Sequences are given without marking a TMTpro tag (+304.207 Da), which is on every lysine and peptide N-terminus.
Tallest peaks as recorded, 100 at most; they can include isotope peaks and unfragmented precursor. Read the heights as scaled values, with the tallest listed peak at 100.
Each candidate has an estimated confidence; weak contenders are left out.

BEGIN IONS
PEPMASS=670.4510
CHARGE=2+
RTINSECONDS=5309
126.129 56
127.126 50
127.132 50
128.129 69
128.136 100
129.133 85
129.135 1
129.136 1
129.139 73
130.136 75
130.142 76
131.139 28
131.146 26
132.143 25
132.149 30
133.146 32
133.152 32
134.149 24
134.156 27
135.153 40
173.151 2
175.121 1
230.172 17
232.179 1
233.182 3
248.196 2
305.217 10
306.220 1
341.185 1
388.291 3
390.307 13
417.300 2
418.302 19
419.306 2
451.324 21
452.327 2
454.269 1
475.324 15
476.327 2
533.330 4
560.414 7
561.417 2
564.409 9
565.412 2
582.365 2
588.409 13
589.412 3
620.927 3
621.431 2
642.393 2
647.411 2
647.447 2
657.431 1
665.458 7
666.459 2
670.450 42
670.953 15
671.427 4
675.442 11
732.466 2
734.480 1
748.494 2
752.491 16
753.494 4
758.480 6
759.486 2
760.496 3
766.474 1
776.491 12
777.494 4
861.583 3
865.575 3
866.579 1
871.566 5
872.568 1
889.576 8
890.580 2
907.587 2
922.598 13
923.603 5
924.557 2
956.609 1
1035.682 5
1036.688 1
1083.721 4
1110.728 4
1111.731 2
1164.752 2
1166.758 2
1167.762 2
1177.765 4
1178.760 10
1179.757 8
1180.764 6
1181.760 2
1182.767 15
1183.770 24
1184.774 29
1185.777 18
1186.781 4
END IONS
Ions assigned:
451.32: y1 +K
564.41: y2 +I
665.46: y3 +T
752.49: y4 +S
865.58: y5 +I
922.60: y6 +G
418.30: b1 +L
475.32: b2 +G
588.41: b3 +I
675.44: b4 +S
776.49: b5 +T
889.58: b6 +I
647.45: y3-H2O
734.48: y4-H2O
657.43: b4-H2O
758.48: b5-H2O
871.57: b6-H2O
390.31: a1
560.41: a3
748.49: a5
861.58: a6
670.45: precursor^2+
305.22: whole tag
126.13: reporter ion
127.13: reporter ion
127.13: reporter ion
128.13: reporter ion
128.14: reporter ion
129.13: reporter ion
129.14: reporter ion
129.14: reporter ion
129.14: reporter ion
130.14: reporter ion
130.14: reporter ion
131.14: reporter ion
131.15: reporter ion
132.14: reporter ion
132.15: reporter ion
133.15: reporter ion
133.15: reporter ion
134.15: reporter ion
134.16: reporter ion
135.15: reporter ion
306.22: whole tag 13C
419.31: b1 13C
452.33: y1 13C
476.33: b2 13C
561.42: a3 13C
565.41: y2 13C
589.41: b3 13C
666.46: y3 13C
670.95: precursor^2+ 13C
753.49: y4 13C
759.49: b5-H2O 13C
777.49: b5 13C
866.58: y5 13C
872.57: b6-H2O 13C
890.58: b6 13C
923.60: y6 13C
Interpretation: LGISTIK, probability 99%
Error: +10.6 ppm | Explained intensity: 85% | Bonds covered: 6 of 6 | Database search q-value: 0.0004 | Neutral mass: 1338.887 Da | Order taken from the database: none

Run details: The sample was taken from Mus musculus. Sample conditions: run type: fraction series; material: neocortex; fraction: basic pH fraction 30. The sample was digested using trypsin. Instrument and fragmentation method: Orbitrap Exploris 480, HCD.